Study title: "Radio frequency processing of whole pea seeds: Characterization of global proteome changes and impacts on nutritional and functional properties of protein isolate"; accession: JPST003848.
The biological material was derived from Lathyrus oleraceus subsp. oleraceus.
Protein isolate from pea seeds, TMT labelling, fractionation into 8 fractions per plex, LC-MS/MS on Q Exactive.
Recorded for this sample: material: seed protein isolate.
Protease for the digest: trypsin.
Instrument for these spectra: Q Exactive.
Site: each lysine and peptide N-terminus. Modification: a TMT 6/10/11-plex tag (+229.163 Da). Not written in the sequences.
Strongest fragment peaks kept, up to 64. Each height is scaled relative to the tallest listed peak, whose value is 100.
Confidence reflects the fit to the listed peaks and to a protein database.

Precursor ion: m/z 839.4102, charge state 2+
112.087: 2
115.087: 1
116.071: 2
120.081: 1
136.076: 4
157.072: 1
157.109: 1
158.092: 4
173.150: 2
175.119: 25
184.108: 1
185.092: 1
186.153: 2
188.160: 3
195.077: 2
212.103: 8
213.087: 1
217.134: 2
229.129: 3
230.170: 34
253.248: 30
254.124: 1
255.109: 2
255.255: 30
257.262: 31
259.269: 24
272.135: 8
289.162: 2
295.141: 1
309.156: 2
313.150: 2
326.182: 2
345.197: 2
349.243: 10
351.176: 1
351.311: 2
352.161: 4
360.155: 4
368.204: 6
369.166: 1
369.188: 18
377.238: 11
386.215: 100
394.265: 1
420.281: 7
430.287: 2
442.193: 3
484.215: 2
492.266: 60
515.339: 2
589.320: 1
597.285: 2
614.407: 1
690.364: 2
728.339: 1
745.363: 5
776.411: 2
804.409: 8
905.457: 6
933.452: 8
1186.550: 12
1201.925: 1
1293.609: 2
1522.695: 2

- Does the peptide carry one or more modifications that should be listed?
  Modifications to report: none.

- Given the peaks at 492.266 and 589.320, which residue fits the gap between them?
  A difference of 97.054 is observed; it matches proline (P), residue mass 97.053.

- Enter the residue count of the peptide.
  Residue count: 12.

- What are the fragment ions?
  y1 175.119
y2 289.162
y3 386.215
y6 745.363
y10 1186.550
b1 377.238
b2 492.266
b3 589.320
b4 690.364
b5 804.409
b6 933.452
y1-H2O 157.109
y1-NH3 158.092
y2-NH3 272.135
y3-H2O 368.204
y3-NH3 369.188
y4-NH3 484.215
y6-NH3 728.339
a1 349.243
a5 776.411
a6 905.457
int PN-CO 184.108
int DP-CO 185.092
int PN 212.103
int DP 213.087
int PTN-H2O 295.141
int PTN 313.150
int PFD 360.155
int PTNE 442.193
imm R-NH3 112.087
imm F 120.081
whole tag 230.170

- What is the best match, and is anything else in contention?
  FDPTNEPFDPNR
ID confidence: very strong, 99%
Lower-ranked matches: none close

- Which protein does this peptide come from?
  GrpE protein homolog (KIW84_054875, A0A9D5AJ24, Pisum sativum), residues 231 to 242.

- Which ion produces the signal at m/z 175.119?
  At m/z 175.119: y1, corresponding to the last residue (R), charge 1+.